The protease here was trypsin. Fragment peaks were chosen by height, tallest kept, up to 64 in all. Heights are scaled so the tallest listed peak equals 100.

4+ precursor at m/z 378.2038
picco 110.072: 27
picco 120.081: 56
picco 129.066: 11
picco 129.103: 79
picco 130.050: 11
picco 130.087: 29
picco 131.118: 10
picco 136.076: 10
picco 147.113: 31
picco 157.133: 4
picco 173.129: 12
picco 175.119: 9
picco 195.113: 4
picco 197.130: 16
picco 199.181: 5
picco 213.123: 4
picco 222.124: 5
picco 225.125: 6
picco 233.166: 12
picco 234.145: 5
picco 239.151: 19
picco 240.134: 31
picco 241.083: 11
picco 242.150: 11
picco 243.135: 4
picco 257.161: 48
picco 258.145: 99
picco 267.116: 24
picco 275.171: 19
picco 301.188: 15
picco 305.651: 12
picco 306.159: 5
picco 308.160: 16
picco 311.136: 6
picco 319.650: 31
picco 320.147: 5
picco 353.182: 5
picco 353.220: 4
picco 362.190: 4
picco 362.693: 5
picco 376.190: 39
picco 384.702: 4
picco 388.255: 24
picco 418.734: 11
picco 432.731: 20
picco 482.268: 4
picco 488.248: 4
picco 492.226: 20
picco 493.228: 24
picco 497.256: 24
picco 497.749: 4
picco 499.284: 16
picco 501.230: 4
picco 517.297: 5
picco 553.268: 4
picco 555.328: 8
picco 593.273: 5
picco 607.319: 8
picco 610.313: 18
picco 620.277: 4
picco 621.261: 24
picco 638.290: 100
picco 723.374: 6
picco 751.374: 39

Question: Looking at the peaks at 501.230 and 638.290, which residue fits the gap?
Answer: Gap of 137.060 observed, consistent with residue mass 137.059 for histidine (H).

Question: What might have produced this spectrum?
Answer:
#1 KENEHIIEELQK | 99%

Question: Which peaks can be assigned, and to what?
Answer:
147.113 → y1
275.171 → y2
388.255 → y3
517.297 → y4
258.145 → b2
501.230 → b4
638.290 → b5
319.650 → b5²⁺
751.374 → b6
376.190 → b6²⁺
432.731 → b7²⁺
497.256 → b8²⁺
129.103 → y1-H2O
130.087 → y1-NH3
257.161 → y2-H2O
499.284 → y4-H2O
240.134 → b2-H2O
620.277 → b5-H2O
621.261 → b5-NH3
311.136 → b5-NH3²⁺
488.248 → b8-H2O²⁺
553.268 → b9-NH3²⁺
723.374 → a6
225.125 → internal IE-H2O
242.150 → internal LQ
243.135 → internal IE
110.072 → imm(H)

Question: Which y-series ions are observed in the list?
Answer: y1, y2, y3 and y4.